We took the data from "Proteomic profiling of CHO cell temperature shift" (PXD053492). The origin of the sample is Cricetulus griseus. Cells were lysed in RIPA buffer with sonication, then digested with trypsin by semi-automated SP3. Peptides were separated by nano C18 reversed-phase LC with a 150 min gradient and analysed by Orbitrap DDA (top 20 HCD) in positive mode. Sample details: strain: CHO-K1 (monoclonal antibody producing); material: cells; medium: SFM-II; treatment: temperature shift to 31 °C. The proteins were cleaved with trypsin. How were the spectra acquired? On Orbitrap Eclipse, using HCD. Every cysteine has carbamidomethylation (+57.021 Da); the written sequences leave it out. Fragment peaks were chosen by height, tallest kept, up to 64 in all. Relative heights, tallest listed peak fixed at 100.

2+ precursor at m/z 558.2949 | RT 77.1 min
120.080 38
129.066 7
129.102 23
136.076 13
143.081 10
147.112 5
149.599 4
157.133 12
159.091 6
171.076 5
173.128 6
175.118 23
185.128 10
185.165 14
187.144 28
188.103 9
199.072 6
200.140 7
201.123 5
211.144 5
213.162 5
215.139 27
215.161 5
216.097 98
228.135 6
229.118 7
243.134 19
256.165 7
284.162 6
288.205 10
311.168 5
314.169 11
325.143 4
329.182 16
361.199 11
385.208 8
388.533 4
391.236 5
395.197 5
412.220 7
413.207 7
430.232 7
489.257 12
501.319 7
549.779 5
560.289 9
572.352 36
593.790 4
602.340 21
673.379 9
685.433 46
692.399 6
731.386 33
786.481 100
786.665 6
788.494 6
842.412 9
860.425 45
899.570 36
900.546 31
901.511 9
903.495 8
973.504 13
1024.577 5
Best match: AALEELQWR [confident, 99%]
Formula: C50H78N14O15
Calculated monoisotopic mass: 1114.5771 Da
Matched intensity: 22%
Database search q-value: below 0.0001
Source protein: Gamma-tubulin complex component 3 (Tubgcp3, G3HK64)
Order not fixed by the main ion series: none
Labelled peaks:
* 143.081 = b2
* 159.091 = immonium W
* 175.118 = y1
* 256.165 = b3
* 314.169 = internal-ALE
* 361.199 = y2
* 385.208 = b4
* 489.257 = y3
* 549.779 = parent-17(2+)
* 602.340 = y4
* 731.386 = y5
* 842.412 = y6-18
* 860.425 = y6
* 973.504 = y7
Further peaks fit a co-eluting peptide: TNITLANVIR [z=2] - b2 216.097, y2 288.205, b3 329.182, b4 430.232, y5 572.352, y6 685.433, y7 786.481, y8 899.570